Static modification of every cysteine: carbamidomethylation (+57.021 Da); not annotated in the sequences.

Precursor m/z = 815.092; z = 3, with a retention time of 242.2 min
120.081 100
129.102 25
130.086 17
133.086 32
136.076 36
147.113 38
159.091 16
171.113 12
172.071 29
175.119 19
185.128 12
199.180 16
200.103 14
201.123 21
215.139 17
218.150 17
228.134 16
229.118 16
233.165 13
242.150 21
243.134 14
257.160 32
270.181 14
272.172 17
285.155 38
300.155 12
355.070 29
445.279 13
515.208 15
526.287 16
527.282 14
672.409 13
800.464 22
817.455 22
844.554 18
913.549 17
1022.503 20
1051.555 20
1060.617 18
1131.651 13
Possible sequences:
#1 [+43.0058]-GAIDDLQQGELEAFIQNLNLAK	0.85
Modifications: carbamylation on the N-terminus
Protein: CCAAT/enhancer-binding protein zeta (CEBPZ, Q03701)
Protein's organism: Homo sapiens
What each peak is:
120.081	imm. F
285.155	b3
147.113	y1
257.160	a3
172.071	b2
129.102	y1-H2O
800.464	y7
242.150	int LQ
201.123	y2-NH3
1060.617	y9
913.549	y8
130.086	y1-NH3
215.139	int EL-CO
218.150	y2
228.134	int NL
229.118	int ID
515.208	b5
243.134	int EL
1131.651	y10
672.409	y6
445.279	y4
300.155	int AID
185.128	int AI

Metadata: The sample derives from Homo sapiens. Recorded for this sample: strain: SUM159; material: cancer cells; resistance: MZ1-resistant; extract: total proteome. For digestion, trypsin was used. For these spectra the fragmentation method was HCD.